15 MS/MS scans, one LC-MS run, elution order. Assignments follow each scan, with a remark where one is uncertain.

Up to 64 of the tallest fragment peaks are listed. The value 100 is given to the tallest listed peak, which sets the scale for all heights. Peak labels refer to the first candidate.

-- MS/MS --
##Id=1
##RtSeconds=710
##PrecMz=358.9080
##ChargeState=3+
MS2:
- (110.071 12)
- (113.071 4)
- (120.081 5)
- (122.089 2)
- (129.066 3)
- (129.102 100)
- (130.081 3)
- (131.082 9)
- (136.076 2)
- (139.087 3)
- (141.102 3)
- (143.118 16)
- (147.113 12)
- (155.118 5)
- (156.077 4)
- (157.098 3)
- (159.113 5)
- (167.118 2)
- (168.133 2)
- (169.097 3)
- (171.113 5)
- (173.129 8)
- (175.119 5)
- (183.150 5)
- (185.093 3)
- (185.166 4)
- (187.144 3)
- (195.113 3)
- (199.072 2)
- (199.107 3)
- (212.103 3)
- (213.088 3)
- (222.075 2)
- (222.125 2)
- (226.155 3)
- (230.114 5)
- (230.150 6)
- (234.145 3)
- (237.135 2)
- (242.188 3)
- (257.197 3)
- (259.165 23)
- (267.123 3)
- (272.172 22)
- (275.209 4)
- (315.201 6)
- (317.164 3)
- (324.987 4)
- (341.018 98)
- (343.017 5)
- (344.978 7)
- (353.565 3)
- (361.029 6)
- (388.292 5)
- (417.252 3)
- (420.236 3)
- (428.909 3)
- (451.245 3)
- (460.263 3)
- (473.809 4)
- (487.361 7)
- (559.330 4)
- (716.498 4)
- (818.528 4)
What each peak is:
m/z 129.102: y1-H2O
m/z 147.113: y1
m/z 257.197: y2-H2O
m/z 275.209: y2
m/z 388.292: y3
m/z 460.263: b4
m/z 473.809: y8(2+)
m/z 487.361: y4
m/z 716.498: y6
Candidates, best first:
* KVMTKVIKK | 90%

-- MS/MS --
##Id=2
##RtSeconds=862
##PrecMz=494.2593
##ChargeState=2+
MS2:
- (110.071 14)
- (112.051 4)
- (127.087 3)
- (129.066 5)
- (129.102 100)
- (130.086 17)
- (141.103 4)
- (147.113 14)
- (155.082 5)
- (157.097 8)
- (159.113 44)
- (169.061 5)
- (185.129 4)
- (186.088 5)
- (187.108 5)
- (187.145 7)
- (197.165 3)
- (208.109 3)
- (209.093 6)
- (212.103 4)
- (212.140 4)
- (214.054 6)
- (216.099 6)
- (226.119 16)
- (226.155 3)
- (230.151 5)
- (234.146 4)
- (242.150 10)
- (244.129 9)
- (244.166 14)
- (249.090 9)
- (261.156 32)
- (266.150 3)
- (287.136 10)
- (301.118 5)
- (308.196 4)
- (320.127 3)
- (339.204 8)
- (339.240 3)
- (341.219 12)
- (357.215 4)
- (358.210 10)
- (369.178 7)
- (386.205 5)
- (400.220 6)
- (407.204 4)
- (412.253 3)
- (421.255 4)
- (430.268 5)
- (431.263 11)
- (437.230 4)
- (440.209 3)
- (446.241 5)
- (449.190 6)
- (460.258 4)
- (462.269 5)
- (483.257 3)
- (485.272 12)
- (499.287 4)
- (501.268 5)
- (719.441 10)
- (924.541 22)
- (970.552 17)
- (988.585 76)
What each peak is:
m/z 129.102: y1-H2O
m/z 130.086: y1-NH3
m/z 147.113: y1
m/z 212.103: b2-H2O
m/z 244.129: y2-NH3
m/z 261.156: y2
m/z 287.136: b3
m/z 358.210: y3
m/z 400.220: b4
Candidates, best first:
* QTGIETPNK | 80%

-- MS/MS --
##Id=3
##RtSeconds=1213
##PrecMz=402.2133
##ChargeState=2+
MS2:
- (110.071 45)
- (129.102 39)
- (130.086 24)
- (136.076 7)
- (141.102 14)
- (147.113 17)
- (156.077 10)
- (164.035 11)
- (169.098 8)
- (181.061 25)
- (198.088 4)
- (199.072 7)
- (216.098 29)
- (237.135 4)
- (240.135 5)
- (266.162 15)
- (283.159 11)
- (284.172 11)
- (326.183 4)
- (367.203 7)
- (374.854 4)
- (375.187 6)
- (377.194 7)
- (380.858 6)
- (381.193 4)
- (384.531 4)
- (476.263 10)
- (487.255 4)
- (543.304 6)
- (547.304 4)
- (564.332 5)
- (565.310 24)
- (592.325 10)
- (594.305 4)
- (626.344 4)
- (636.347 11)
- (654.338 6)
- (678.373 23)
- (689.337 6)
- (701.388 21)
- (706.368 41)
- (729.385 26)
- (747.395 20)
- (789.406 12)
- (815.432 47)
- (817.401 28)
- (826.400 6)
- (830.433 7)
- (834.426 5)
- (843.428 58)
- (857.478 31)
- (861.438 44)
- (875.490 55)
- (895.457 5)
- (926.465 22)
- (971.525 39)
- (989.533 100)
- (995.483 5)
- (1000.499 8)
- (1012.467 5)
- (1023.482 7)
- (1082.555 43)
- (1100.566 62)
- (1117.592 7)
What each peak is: none
Candidates, best first: no peptide assigned

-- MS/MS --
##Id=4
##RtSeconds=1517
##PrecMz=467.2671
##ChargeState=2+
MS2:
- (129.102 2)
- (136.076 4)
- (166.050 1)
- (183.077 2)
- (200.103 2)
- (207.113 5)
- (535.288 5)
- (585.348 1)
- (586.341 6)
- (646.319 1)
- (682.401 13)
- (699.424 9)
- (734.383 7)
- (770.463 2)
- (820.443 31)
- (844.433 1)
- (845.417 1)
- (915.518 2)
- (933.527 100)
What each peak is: none
Candidates, best first: no confident match

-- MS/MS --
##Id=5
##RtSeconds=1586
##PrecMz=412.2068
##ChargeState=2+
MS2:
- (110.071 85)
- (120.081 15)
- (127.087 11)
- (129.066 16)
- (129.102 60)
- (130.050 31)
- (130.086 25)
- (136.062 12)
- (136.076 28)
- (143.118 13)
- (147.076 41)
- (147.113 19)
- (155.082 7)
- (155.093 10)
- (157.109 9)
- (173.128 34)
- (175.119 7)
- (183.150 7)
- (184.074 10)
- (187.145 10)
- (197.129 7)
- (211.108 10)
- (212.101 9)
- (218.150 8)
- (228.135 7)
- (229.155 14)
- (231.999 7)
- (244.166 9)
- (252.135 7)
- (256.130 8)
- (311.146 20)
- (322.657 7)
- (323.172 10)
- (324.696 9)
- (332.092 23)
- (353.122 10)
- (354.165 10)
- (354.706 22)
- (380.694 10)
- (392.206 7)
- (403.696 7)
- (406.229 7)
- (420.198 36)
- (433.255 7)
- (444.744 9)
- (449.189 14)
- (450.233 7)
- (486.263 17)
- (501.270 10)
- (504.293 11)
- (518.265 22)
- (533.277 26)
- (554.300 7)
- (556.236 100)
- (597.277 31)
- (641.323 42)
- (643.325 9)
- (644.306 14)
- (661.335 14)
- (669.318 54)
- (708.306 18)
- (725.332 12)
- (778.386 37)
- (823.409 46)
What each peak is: none
Candidates, best first: no peptide assigned

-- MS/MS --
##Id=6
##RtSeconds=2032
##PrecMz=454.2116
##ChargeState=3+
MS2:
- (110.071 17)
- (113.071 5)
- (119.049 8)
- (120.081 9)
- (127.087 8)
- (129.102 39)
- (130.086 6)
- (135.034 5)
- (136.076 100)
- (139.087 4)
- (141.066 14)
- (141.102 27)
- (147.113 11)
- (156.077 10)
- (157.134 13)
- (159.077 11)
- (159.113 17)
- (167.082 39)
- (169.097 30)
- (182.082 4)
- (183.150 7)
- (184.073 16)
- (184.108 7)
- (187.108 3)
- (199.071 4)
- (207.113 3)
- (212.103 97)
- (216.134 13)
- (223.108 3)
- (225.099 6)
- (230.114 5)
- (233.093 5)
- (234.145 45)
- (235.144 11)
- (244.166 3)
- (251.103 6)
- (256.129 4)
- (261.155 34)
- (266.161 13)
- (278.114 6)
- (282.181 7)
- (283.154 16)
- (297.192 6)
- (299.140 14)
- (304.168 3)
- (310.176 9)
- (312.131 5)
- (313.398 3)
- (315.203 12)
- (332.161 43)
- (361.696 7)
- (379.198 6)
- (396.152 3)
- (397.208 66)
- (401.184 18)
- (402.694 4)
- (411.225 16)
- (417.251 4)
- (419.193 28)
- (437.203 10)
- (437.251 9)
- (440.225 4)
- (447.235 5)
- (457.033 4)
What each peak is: none
Candidates, best first: no reliable match

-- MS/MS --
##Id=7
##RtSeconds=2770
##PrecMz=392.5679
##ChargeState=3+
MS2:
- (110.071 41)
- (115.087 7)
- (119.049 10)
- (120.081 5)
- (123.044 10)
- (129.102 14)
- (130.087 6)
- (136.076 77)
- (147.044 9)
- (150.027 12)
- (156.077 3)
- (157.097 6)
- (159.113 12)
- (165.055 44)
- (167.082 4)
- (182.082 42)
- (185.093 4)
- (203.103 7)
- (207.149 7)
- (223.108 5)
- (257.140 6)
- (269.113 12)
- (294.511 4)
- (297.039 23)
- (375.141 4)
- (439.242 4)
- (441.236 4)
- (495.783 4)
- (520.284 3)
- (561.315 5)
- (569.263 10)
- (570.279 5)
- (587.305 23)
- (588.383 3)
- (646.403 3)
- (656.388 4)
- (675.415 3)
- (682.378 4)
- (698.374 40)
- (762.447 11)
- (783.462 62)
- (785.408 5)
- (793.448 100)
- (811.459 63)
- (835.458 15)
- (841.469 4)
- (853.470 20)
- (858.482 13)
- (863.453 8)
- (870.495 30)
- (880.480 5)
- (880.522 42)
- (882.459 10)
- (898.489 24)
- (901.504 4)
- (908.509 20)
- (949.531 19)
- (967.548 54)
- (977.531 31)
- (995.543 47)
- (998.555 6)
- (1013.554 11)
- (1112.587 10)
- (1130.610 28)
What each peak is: none
Candidates, best first: no reliable match

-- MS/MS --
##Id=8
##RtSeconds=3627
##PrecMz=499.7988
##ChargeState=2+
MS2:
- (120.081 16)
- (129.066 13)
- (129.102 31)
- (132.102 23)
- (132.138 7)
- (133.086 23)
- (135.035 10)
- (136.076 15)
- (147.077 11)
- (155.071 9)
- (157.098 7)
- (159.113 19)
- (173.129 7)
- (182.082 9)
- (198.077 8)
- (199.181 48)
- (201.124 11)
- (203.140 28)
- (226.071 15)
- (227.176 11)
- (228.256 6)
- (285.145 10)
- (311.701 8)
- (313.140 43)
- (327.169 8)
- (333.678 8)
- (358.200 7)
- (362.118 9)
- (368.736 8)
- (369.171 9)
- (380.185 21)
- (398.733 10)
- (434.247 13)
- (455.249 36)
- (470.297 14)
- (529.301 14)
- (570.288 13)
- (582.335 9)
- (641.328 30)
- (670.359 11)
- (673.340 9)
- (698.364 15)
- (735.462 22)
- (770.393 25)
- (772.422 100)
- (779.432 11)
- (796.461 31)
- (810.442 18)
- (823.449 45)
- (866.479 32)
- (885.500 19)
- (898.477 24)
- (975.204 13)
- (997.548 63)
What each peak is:
m/z 132.102: y1
m/z 199.181: a2
m/z 203.140: y2
m/z 227.176: b2
m/z 327.169: int(PTQ)
m/z 398.733: b7(2+)
m/z 434.247: b8(2+)
m/z 470.297: b4
m/z 529.301: y5
m/z 772.422: y7
m/z 779.432: b7-NH3
m/z 796.461: b7
m/z 885.500: y8
Candidates, best first:
* LLKDPTQAL | 85%

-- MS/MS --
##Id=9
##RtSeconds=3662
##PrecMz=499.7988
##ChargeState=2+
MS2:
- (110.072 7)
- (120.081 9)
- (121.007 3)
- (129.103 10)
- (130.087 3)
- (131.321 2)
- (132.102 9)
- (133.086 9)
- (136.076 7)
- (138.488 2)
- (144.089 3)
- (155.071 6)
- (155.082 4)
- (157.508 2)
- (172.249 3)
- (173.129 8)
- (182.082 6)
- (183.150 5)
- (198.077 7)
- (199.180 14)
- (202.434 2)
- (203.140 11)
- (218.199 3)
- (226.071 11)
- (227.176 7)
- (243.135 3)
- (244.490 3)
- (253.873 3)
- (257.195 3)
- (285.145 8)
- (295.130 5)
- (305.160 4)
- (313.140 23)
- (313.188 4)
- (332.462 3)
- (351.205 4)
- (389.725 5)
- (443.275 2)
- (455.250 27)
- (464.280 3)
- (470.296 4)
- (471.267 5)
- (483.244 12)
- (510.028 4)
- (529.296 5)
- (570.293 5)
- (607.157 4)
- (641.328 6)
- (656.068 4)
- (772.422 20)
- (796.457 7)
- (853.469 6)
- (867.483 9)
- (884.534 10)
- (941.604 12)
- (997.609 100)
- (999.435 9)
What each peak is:
m/z 132.102: y1
m/z 199.180: a2
m/z 203.140: y2
m/z 227.176: b2
m/z 313.188: y3-H2O
m/z 389.725: b7-H2O(2+)
m/z 470.296: b4
m/z 529.296: y5
m/z 772.422: y7
m/z 796.457: b7
Candidates, best first:
* LLKDPTQAL | 80%

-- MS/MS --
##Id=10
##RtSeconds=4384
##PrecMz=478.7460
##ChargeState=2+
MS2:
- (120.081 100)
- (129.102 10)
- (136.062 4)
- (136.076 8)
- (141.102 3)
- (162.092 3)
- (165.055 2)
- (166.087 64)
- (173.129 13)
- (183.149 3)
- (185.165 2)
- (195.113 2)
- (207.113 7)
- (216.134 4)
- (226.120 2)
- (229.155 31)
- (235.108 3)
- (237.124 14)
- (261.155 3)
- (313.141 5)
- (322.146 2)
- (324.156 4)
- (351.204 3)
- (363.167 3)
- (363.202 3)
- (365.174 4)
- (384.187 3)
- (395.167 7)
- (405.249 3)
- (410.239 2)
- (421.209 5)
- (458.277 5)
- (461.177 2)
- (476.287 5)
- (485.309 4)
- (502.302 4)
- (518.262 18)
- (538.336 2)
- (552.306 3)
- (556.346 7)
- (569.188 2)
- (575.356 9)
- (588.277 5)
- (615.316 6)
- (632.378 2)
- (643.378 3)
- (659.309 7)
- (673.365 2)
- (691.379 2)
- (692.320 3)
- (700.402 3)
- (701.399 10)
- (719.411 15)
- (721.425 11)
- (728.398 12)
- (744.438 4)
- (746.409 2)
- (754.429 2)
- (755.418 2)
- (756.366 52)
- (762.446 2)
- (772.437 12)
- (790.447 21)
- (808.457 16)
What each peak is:
m/z 120.081: immonium F
m/z 173.129: a2
m/z 226.120: int(PAG)
m/z 351.204: b4-H2O
m/z 384.187: y3
m/z 588.277: y5
m/z 659.309: y6
m/z 756.366: y7
Candidates, best first:
* SIPAGFHDL | 65%
Further peaks fit a co-eluting peptide: FSKLVGSAF/2 at m/z 478.27, with y1 166.087, b2 235.108, y2 237.124, y3 324.156, b3 363.202, b4 476.287, b5 575.356, b6 632.378, b7 719.411, y7 721.425, b8 790.447, y8 808.457

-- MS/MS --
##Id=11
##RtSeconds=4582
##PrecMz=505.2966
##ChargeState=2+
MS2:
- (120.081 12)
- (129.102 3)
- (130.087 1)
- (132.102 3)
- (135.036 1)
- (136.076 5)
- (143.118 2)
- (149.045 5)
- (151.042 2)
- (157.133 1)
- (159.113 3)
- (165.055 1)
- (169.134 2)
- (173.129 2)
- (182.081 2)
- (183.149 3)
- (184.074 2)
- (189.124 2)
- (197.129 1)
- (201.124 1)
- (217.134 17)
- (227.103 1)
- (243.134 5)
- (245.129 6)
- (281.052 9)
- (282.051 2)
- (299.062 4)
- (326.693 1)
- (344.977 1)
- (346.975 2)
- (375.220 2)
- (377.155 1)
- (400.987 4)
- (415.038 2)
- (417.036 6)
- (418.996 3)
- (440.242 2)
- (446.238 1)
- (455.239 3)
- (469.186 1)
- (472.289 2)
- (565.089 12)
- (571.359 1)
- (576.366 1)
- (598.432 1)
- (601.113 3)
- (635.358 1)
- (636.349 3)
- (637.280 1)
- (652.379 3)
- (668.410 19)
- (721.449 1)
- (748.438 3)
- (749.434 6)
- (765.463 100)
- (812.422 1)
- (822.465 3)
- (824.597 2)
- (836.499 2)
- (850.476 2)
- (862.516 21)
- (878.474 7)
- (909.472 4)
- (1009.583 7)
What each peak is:
m/z 120.081: immonium F
m/z 132.102: y1
m/z 169.134: int(PV-CO)
m/z 197.129: int(PV)
m/z 217.134: a2
m/z 245.129: b2
m/z 472.289: y4
m/z 571.359: y5
m/z 668.410: y6
m/z 748.438: y7-NH3
m/z 765.463: y7
m/z 862.516: y8
m/z 1009.583: p
Candidates, best first:
* FPPPVSPRL | 98%

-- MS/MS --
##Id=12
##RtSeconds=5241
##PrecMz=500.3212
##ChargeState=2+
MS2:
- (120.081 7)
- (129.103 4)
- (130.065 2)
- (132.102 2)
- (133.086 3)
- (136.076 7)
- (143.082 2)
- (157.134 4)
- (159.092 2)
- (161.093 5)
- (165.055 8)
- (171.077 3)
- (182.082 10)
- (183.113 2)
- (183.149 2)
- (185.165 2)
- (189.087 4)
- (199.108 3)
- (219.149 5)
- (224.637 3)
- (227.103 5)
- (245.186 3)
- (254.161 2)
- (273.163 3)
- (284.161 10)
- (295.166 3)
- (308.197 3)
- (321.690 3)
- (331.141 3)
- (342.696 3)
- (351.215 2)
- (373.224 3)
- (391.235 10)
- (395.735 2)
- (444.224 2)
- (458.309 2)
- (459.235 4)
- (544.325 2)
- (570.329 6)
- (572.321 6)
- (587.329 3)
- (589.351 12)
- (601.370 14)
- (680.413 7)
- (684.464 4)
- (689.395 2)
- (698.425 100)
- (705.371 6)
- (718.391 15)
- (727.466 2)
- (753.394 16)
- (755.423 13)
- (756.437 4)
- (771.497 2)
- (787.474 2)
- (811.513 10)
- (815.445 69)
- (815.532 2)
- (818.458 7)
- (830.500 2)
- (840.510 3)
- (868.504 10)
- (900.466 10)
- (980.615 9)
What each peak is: none
Candidates, best first: unidentified

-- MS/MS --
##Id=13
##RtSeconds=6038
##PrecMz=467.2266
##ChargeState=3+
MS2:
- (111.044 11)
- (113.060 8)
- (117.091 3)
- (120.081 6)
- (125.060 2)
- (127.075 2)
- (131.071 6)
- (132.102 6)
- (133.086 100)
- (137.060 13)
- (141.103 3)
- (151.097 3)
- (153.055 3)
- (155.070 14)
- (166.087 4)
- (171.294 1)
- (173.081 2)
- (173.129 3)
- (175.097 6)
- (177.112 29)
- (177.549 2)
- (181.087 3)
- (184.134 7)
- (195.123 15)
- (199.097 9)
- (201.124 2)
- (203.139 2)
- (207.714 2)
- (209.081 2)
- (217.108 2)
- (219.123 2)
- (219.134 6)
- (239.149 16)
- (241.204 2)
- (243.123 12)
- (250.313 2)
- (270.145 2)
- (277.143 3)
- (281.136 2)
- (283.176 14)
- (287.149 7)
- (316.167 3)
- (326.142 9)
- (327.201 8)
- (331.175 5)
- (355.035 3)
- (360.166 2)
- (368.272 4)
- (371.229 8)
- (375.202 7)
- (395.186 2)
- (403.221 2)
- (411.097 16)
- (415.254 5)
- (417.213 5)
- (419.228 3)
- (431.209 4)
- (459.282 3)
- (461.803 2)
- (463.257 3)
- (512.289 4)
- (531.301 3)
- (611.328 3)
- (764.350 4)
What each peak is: none
Candidates, best first: no reliable match

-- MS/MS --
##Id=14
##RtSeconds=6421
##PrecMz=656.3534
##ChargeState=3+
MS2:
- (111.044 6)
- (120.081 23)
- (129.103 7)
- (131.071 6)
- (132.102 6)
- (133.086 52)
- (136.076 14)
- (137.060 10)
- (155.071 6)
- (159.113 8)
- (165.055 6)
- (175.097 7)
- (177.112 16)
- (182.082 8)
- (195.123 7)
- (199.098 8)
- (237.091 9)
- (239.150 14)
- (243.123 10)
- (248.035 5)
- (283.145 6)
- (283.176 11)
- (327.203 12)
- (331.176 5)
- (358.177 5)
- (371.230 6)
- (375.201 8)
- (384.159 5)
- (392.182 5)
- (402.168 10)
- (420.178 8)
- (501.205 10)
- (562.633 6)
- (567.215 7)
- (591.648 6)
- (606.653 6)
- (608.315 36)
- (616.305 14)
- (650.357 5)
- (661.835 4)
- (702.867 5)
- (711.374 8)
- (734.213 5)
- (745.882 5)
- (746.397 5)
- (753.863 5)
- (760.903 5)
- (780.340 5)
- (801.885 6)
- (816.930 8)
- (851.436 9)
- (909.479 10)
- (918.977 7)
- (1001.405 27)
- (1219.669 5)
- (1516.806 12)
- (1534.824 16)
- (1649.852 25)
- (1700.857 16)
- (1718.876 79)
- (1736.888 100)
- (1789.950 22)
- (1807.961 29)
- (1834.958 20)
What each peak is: none
Candidates, best first: unidentified

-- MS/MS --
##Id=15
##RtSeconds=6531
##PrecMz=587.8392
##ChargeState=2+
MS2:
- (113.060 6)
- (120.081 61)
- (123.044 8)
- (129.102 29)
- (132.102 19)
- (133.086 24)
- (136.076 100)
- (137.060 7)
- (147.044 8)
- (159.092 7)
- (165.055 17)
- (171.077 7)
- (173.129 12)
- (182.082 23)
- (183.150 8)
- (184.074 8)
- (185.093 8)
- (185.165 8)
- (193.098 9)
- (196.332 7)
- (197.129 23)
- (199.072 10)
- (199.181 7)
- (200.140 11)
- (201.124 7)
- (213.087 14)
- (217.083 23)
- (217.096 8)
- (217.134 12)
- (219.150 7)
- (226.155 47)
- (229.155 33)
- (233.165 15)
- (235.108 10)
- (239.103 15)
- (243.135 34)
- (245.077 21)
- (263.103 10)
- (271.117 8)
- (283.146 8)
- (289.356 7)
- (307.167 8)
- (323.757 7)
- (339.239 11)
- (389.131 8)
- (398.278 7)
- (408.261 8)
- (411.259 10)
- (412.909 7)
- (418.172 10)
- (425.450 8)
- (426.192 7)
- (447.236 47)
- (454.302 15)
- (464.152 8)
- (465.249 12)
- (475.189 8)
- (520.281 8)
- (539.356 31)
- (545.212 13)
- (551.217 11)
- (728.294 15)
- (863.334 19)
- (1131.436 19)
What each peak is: none
Candidates, best first: not identified

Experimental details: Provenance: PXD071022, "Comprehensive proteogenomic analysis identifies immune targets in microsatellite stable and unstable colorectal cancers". The sample originates from Homo sapiens. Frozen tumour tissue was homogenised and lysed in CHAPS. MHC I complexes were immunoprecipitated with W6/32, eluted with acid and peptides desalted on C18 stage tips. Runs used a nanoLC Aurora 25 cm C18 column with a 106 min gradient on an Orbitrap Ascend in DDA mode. The peptides under study were measured in the absence of a protease digestion step. The peptides were measured on Orbitrap Ascend.